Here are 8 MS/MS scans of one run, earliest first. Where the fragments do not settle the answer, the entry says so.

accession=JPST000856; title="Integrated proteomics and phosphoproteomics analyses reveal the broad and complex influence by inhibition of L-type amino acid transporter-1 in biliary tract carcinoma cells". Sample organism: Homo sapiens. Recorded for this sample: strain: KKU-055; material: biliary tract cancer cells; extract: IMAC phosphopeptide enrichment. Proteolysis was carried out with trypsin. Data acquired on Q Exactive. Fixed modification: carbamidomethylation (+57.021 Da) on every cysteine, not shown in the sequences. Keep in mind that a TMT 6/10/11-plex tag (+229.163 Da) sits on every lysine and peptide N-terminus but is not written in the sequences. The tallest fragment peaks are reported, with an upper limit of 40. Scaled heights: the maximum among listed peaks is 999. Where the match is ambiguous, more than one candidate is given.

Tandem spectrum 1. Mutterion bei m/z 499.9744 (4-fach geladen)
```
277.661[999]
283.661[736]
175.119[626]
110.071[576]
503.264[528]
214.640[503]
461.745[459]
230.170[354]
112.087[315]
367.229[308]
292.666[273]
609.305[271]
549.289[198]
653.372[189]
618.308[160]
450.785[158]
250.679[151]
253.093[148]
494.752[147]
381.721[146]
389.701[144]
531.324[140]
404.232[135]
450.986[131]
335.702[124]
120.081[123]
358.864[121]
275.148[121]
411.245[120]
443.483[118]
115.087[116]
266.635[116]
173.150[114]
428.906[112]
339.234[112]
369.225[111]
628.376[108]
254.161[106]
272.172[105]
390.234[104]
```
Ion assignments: 175.119 [y1], 110.071 [imm. H], 503.264 [b6-H3PO4²⁺], 214.640 [y3²⁺], 461.745 [b5²⁺], 230.170 [whole tag], 112.087 [imm. R-NH3], 367.229 [b1], 292.666 [y5-H3PO4²⁺], 609.305 [b8-H3PO4²⁺], 653.372 [b3-NH3], 253.093 [int(HD)], 404.232 [b4²⁺], 335.702 [b3²⁺], 120.081 [imm. F], 411.245 [y3-NH3], 339.234 [a1], 254.161 [int(PR)]
Possible peptides:
- HFRHDT[Phospho]PDSS[Phospho]PRR [strong]
PTMs: phosphorylation on T6 and phosphorylation on S10
Calculated mass: 1995.8669 Da
Error: +0.8 ppm

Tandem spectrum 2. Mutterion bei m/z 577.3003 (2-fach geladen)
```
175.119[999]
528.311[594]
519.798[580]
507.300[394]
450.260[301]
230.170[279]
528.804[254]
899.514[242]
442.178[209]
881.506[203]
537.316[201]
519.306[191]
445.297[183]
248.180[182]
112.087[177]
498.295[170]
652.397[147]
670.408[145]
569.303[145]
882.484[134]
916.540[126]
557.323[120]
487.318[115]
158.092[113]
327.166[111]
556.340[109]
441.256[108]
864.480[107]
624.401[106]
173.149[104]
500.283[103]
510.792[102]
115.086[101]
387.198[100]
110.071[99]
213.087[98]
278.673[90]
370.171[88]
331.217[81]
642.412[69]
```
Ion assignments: 175.119 [y1], 528.311 [p-H3PO4²⁺], 230.170 [whole tag], 881.506 [b6-H3PO4], 112.087 [imm. R-NH3], 569.303 [y5-H3PO4], 487.318 [b2], 158.092 [y1-NH3], 556.340 [b3-H3PO4], 441.256 [b6-H3PO4²⁺], 500.283 [y4], 387.198 [y3], 370.171 [y3-NH3], 331.217 [b1]
Possible peptides:
- TRS[Phospho]LPDR [very strong]
PTMs: phosphorylation on S3
Calculated mass: 1152.5855 Da
Error: +0.5 ppm
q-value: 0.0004

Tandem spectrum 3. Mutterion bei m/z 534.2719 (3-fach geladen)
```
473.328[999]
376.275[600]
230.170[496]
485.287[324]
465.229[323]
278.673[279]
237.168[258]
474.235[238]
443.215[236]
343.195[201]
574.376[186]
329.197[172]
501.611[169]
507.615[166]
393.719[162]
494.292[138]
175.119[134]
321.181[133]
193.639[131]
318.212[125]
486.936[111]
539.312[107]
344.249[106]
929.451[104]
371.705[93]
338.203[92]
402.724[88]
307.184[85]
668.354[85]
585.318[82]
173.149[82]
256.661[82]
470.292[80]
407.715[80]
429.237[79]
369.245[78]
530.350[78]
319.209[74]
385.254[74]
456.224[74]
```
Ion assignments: 473.328 [y2], 376.275 [y1], 230.170 [whole tag], 465.229 [b6-H3PO4²⁺], 278.673 [b3-H3PO4²⁺], 237.168 [y2²⁺], 343.195 [b4-H3PO4²⁺], 574.376 [y3], 501.611 [p-H3PO4³⁺], 193.639 [b1²⁺], 929.451 [b6-H3PO4], 470.292 [b2-NH3], 407.715 [b5-H3PO4²⁺]
Possible peptides:
- RTS[Phospho]EEDTPK [strong]
PTMs: phosphorylation on S3
Calculated mass: 1599.7911 Da
Error: +1.7 ppm
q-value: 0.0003

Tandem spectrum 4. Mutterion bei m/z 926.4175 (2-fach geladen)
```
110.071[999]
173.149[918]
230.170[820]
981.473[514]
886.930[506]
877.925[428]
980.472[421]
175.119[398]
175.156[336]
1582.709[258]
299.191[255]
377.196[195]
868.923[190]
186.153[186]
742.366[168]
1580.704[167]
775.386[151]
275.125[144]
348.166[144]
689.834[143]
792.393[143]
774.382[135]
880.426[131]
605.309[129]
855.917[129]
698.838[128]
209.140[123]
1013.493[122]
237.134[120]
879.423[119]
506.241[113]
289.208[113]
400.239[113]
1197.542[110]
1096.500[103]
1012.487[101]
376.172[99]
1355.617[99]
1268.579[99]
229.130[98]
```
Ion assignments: 110.071 [imm. H], 230.170 [whole tag], 981.473 [y8 isotope], 980.472 [y8], 175.119 [y1], 377.196 [y3], 742.366 [y6], 774.382 [b6-H3PO4], 880.426 [y7 isotope], 605.309 [y5], 1013.493 [b8-H3PO4 isotope], 879.423 [y7], 506.241 [y4], 400.239 [b2-H3PO4], 1012.487 [b8-H3PO4], 376.172 [int(THH)], 229.130 [y2-NH3]
Possible peptides:
- S[Phospho]TSATDTHHVEMAR [moderate]
- ST[Phospho]SATDTHHVEMAR [very weak]
- STS[Phospho]ATDTHHVEMAR [very weak]
The site of the modification is ambiguous.

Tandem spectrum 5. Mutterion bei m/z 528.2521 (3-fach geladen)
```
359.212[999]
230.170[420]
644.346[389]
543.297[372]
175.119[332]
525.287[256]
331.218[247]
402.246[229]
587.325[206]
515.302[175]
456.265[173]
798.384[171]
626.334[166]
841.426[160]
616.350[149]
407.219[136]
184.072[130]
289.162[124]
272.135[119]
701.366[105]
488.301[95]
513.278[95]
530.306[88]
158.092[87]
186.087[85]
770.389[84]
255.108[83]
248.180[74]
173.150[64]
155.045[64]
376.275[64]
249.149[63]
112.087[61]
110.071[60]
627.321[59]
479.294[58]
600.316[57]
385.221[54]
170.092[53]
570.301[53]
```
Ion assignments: 359.212 [b1], 230.170 [whole tag], 644.346 [b4], 543.297 [b3], 175.119 [y1], 525.287 [b3-H2O], 331.218 [a1], 402.246 [y3], 587.325 [y5], 515.302 [a3], 456.265 [b2], 626.334 [b4-H2O], 841.426 [b7-H3PO4], 616.350 [a4], 289.162 [y2], 272.135 [y2-NH3], 701.366 [y7], 513.278 [y4-NH3], 530.306 [y4], 158.092 [y1-NH3], 186.087 [int(GQ)], 770.389 [y8-H3PO4], 112.087 [imm. R-NH3], 627.321 [y6-NH3], 385.221 [y3-NH3], 570.301 [y5-NH3]
Possible peptides:
- EPSTAS[Phospho]GGGQLNR [weak]
- EPST[Phospho]ASGGGQLNR [weak]
- EPS[Phospho]TASGGGQLNR [very weak]
The site of the modification is ambiguous.

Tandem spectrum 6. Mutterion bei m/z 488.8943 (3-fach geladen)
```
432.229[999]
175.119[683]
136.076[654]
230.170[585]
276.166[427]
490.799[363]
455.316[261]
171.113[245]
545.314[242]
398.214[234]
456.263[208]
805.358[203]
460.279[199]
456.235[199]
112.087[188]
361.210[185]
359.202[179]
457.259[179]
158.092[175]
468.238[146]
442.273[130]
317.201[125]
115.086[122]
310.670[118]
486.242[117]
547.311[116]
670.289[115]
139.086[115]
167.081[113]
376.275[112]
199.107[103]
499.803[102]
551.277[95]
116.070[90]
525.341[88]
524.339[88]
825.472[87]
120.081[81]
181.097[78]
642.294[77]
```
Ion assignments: 432.229 [b2], 175.119 [y1], 136.076 [imm. Y], 230.170 [whole tag], 545.314 [b3], 456.235 [p-H3PO4³⁺], 112.087 [imm. R-NH3], 158.092 [y1-NH3], 468.238 [y8-H3PO4²⁺], 317.201 [b1], 486.242 [y4-NH3]
Possible peptides:
- SDLYSS[Phospho]GRDR [weak]
- SDLYS[Phospho]SGRDR [very weak]
The site of the modification is ambiguous.

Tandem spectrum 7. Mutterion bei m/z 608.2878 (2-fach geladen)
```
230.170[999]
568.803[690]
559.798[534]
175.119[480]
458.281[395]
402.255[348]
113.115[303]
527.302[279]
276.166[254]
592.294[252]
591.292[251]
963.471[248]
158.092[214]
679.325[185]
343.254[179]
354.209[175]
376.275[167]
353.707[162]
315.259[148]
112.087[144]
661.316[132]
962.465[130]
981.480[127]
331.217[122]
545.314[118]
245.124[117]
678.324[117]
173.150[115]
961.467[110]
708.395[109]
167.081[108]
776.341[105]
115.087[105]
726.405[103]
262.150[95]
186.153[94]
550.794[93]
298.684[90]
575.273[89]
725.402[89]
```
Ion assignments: 230.170 [whole tag], 175.119 [y1], 458.281 [b2], 527.302 [b3-H3PO4], 591.292 [y5], 158.092 [y1-NH3], 343.254 [b1], 315.259 [a1], 112.087 [imm. R-NH3], 245.124 [y2-NH3], 262.150 [y2], 725.402 [b5-H3PO4]
Possible peptides:
- LDS[Phospho]PTMSR [strong]
PTMs: phosphorylation on S3
Calculated mass: 1214.5569 Da
Error: +3.4 ppm

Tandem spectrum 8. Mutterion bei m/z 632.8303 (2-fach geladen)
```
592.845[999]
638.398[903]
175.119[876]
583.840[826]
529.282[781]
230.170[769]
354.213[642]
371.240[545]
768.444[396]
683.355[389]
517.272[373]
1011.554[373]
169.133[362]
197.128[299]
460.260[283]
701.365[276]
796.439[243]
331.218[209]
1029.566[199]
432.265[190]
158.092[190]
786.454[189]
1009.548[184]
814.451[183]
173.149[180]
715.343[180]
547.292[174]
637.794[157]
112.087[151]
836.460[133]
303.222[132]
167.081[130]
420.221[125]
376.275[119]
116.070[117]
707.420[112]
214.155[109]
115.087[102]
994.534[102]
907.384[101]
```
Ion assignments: 638.398 [y6], 175.119 [y1], 583.840 [p-H3PO4²⁺], 529.282 [b3-H3PO4], 230.170 [whole tag], 354.213 [y3-NH3], 371.240 [y3], 683.355 [b5-H3PO4], 169.133 [int(PV-CO)], 197.128 [int(PV)], 460.260 [b2], 796.439 [b6-H3PO4], 331.218 [b1], 432.265 [a2], 158.092 [y1-NH3], 112.087 [imm. R-NH3], 836.460 [y8-H3PO4], 303.222 [a1], 707.420 [y7-H3PO4]
Possible peptides:
- TES[Phospho]PGIPVR [very strong]
PTMs: phosphorylation on S3
Calculated mass: 1263.6427 Da
Error: +2.6 ppm